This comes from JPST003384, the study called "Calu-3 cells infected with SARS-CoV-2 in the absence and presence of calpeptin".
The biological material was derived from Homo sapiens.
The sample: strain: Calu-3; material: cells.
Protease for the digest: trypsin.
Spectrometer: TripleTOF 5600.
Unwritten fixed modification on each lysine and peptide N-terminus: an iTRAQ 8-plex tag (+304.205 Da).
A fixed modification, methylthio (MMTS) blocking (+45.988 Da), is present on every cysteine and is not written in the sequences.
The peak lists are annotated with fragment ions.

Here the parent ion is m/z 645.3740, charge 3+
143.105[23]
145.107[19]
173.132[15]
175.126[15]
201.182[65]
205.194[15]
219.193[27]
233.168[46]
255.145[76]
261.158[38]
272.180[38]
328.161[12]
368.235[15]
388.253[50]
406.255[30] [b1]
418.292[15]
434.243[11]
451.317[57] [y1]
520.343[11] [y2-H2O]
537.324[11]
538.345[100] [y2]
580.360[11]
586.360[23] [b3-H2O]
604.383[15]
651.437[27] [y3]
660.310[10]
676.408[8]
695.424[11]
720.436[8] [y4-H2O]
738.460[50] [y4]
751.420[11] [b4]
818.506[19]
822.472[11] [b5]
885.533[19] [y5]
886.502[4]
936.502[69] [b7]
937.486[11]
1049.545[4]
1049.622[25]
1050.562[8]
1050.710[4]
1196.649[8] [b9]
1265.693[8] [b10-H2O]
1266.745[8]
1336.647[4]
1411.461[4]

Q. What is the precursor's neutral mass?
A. Take the m/z, subtract 1.00728, multiply what remains by 3, and you get 1933.100 Da.

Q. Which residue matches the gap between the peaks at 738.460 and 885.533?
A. The residue matching the gap of 147.073 is phenylalanine (F), residue mass 147.068.

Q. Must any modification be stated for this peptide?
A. No, none.

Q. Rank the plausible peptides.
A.
1. TPTFAGGLFSISK (prob. 99%)

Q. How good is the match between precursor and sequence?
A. Calculation gives m/z 645.3784, hence an error of -6.8 ppm.

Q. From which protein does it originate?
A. Polypeptide N-acetylgalactosaminyltransferase 3 (GALNT3, Q14435), residues 359 to 371.

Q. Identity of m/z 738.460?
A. Ion: y4. m/z: 738.460. Corresponds to the last 4 residues (SISK), charge 1+.

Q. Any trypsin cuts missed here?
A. No site was missed.